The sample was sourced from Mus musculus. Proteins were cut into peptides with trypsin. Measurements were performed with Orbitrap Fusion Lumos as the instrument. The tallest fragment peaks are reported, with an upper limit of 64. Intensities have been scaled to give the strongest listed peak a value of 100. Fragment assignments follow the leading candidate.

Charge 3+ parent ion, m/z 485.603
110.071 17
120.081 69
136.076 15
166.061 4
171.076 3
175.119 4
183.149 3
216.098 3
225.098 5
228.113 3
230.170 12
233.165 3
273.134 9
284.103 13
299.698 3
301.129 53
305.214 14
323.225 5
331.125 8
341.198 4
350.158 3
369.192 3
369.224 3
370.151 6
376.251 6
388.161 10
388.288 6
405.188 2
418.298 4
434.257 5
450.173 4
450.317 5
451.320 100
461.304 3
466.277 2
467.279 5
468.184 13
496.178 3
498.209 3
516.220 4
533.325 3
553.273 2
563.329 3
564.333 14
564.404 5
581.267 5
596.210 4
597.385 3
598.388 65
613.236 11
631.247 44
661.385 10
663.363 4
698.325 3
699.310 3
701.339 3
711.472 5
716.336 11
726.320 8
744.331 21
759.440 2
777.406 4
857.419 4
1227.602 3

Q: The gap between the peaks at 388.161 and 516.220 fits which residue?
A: Measured gap 128.059 versus residue mass 128.059: a match to glutamine (Q).

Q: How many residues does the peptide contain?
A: It contains 9 residues.

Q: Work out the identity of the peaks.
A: {"y1": 451.320, "y2": 598.388, "y2++": 299.698, "y3": 711.472, "b2": 301.129, "b3": 388.161, "b4": 516.220, "b5": 631.247, "b6": 744.331, "b7": 857.419, "b3-H2O": 370.151, "b4-H2O": 498.209, "b5-H2O": 613.236, "b6-H2O": 726.320, "a2": 273.134, "a6": 716.336, "internal SQ": 216.098, "internal HS": 225.098, "internal SQD": 331.125, "internal HSQD": 468.184, "immonium H": 110.071, "immonium F": 120.081, "immonium Y": 136.076, "cleaved tag": 305.214}

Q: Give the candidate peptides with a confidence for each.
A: YHSQDLLFK(+304.21)
Assignment confidence: 0.99

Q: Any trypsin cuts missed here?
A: It has none.